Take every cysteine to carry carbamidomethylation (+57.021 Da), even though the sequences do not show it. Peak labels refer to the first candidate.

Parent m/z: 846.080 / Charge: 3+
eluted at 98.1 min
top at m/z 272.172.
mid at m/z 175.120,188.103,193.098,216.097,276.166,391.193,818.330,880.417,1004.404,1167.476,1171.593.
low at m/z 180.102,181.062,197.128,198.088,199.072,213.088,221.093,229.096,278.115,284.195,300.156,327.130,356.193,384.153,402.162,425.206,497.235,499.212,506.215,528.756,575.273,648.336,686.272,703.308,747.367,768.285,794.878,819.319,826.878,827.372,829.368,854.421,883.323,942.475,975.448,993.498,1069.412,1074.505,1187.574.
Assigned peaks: 175.120: y_1; 272.172: y_2; 575.273: y_5; 880.417: y_8; 993.498: y_9; 221.093: b_2; 278.115: b_3; 975.448: b_10; 1074.505: b_11; 1187.574: b_12; 528.756: b_11-H2O²⁺; 193.098: a_2; 198.088: internal GTG-H2O; 213.088: internal DP; 216.097: internal GTG; 356.193: internal NQI
Candidate peptides:
1. GYGTGGTMHLVINNQIGFTTSDPR, probability 90%
Mods: none; Share of listed intensity explained: 49%; Backbone bonds with an ion: 10 of 23; Protein: 2-oxoglutarate dehydrogenase E1 component (sucA, Q1LLP7); Residues: 381-404; Observed mass: 2535.218 Da; Order not shown by the fragments: G1-Y2, T4-L10, N13-Q15, G17-T19, T20-D22

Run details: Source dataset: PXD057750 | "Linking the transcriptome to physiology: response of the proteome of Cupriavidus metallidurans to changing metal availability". The origin of the sample is Cupriavidus metallidurans CH34. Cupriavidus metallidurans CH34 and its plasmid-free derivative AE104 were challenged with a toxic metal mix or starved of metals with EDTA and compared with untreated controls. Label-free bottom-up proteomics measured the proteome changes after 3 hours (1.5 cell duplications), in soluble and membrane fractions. Sample details: medium: Tris-buffered mineral salt medium with sodium gluconate. Enzyme used for proteolysis: trypsin. Instrument used: Orbitrap Exploris 480. Fragmentation used: HCD.